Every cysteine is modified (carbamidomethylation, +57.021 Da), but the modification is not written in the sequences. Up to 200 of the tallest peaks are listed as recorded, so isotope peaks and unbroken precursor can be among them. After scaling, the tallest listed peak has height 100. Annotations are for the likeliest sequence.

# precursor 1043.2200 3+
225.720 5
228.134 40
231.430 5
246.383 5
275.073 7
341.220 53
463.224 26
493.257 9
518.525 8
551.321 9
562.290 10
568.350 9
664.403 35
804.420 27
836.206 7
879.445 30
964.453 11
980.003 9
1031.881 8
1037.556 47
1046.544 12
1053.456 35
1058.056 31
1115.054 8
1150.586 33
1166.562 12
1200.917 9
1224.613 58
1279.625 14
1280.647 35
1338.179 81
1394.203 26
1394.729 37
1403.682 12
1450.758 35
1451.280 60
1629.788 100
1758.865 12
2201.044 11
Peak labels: 463.224 = y5, 562.290 = y6, 804.420 = y8, 1046.544 = y10, 1403.682 = y13, 1629.788 = y15, 879.445 = y16^2, 1115.054 = y21^2, 1150.586 = y22^2, 1280.647 = y24^2, 1394.203 = y26^2, 1450.758 = y27^2, 228.134 = b2, 341.220 = b3, 568.350 = b5, 551.321 = b5-NH3, 664.403 = b6-NH3, 1037.556 = parent-NH3^3
Putative IDs:
* QVLINLFADGVSIKPEEIDEIEIVGGSSR (90%)
Mods: none | Formula: C138H227N35O47 | Precursor mass error: -2.1 ppm | Cleavages seen: 12 of 28 | Protein match: Heat shock protein 110 (hsp-110, Q05036) | Species: Caenorhabditis elegans | Measured neutral mass: 3126.638 Da

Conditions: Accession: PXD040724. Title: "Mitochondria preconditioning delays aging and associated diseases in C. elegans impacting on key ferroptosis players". Taxon: Caenorhabditis elegans. Recorded for this sample: material: whole worms; extract: tryptic digest of worm lysate. Proteolysis: trypsin. Source instrument: Q Exactive.